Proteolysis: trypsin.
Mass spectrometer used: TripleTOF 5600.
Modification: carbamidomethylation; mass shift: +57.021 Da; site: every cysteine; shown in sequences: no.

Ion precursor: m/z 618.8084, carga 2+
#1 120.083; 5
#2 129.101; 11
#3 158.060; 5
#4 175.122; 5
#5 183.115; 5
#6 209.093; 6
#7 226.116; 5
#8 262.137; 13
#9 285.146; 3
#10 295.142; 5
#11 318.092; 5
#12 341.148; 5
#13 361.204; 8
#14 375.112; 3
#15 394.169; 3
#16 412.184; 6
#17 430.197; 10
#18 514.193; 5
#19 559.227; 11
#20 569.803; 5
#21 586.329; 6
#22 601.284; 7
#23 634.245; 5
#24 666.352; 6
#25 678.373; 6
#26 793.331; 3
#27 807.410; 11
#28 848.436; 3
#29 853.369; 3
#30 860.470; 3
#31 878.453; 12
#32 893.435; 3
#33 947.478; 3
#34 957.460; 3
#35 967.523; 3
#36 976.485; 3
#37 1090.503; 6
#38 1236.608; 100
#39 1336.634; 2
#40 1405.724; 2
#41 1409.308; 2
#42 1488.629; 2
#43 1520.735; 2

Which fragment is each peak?
262.137 = y2+, 361.204 = y3+, 678.373 = y6+, 807.410 = y7+, 878.453 = y8+, 430.197 = b4+, 559.227 = b5+, 1090.503 = b10+, 129.101 = y1-H2O+, 341.148 = b3-H2O+, 412.184 = b4-H2O+, 957.460 = b9-H2O+, 120.083 = imm. F

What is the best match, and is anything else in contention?
DDKAEGFLVDK 99%

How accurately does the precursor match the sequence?
From the calculated m/z, 618.8090, an error of -0.9 ppm follows.

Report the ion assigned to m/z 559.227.
Peak m/z 559.227 -> b5+: the first 5 residues (DDKAE), charge 1+.

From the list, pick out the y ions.
y2, y3, y6, y7 and y8.